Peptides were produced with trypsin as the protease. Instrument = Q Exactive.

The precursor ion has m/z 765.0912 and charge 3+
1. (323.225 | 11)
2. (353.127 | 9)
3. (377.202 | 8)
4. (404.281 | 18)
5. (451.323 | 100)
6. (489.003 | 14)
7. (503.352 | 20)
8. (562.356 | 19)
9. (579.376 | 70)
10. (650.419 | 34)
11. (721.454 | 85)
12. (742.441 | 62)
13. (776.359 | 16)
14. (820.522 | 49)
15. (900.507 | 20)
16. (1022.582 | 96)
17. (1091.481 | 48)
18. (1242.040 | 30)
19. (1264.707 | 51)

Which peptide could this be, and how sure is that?
(tmtpro)-VVFAVSDLEEGTYQK(tmtpro) (almost certain, 99%)

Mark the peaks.
  451.323 y1
  579.376 y2
  742.441 y3
  900.507 y5
  404.281 b1
  503.352 b2
  650.419 b3
  721.454 b4
  820.522 b5
  1022.582 b7
  1264.707 b9
  562.356 y2-NH3

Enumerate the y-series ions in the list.
y1, y2, y3 and y5.

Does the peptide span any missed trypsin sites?
None.

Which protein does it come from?
Ganglioside-induced differentiation-associated protein 2 (GDAP2, Q9NXN4), residues 203 to 217.